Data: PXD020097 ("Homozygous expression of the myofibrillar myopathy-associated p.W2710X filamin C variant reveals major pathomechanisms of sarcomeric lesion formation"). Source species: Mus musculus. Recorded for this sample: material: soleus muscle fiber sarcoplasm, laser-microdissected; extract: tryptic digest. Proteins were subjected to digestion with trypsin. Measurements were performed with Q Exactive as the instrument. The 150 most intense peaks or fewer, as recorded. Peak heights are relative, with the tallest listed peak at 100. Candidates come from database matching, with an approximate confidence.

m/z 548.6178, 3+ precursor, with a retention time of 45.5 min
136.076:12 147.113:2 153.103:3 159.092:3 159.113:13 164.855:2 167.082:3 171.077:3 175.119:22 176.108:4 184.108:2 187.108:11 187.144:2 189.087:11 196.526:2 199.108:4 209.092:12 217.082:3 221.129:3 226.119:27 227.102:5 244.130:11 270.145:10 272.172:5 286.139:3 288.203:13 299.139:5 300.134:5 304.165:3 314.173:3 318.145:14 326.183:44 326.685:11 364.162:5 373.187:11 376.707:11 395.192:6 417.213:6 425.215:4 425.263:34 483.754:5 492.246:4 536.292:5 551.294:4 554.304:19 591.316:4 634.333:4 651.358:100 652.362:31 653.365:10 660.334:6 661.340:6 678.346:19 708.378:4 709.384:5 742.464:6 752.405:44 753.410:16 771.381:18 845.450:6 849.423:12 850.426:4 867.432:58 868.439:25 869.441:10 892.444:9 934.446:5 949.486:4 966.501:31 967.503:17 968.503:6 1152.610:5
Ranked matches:
* DKFTSVVDTPEHLR | 0.99
Mods: none; Formula: C72H114N20O24; Calculated mass: 1642.8315 Da; Matched intensity: 80%; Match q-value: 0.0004; From protein: Nebulin (Neb, A0A571BF58); Residues: 6209-6222; Species: Mus musculus; Residues whose order the peaks leave open: D1-K2, F3-T4, S5-V6
Annotation:
- 175.12: y1
- 288.20: y2
- 425.26: y3
- 554.30: y4
- 651.36: y5
- 326.18: y5^2+
- 752.41: y6
- 376.71: y6^2+
- 867.43: y7
- 966.50: y8
- 483.75: y8^2+
- 1152.61: y10
- 244.13: b2
- 492.25: b4
- 678.35: b6
- 892.44: b8
- 536.29: y4-18
- 634.33: y5-17
- 849.42: y7-18
- 425.22: y7-18^2+
- 226.12: b2-18
- 227.10: b2-17
- 373.19: b3-18
- 660.33: b6-18
- 159.11: internal SV-28
- 171.08: internal TS-18
- 187.11: internal SV
- 189.09: internal TS
- 199.11: internal TP
- 217.08: internal DT
- 314.17: internal VVD
- 364.16: internal PEH
- 326.69: y5^2+ isotope
- 652.36: y5 isotope
- 653.37: y5 2nd isotope
- 753.41: y6 isotope
- 850.43: y7-18 isotope
- 868.44: y7 isotope
- 869.44: y7 2nd isotope
- 967.50: y8 isotope
- 968.50: y8 2nd isotope